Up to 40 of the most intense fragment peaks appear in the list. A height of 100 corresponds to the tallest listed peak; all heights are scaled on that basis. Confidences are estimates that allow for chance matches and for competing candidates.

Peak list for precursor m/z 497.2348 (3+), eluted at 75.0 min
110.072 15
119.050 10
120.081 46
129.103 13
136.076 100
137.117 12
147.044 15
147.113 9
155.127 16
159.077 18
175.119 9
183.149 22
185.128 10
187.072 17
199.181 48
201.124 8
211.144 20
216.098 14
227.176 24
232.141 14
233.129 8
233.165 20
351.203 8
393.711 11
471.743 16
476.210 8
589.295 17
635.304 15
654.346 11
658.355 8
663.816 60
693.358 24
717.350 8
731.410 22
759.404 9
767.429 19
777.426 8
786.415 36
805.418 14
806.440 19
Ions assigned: immonium H (110.07) | immonium F (120.08) | immonium Y (136.08) | y1-H2O (137.12) | y1 (155.13) | y8++ (471.74) | y10++ (635.30) | y6 (658.36) | y11++ (663.82) | y7 (805.42)
Ranking:
1. YGC(+125.05)VHFSSESIK(+8.01)	high
Mods: N-ethylmaleimide on C3 and a heavy SILAC label on K12 | Elemental formula: C60[13C]6H96N14[15N]2O21S | Mass error: +1.8 ppm | Intensity explained: 39% | Cleavages seen: 6 of 11 | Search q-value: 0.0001 | Source protein: Dymeclin (CG8230, Q7KNA0) | Protein's organism: Drosophila melanogaster | Observed mass: 1488.683 Da | Order not shown by the fragments: C3-V4, S7-I11

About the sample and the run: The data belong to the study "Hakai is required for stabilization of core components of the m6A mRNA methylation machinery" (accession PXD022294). The specimen is from Drosophila melanogaster. Conditions of this sample: strain: S2R+; material: cells; silac mix: Hakai knockdown (heavy) vs lacZ control knockdown (light), forward. The digestion used trypsin. Data were collected with HCD fragmentation on Q Exactive Plus.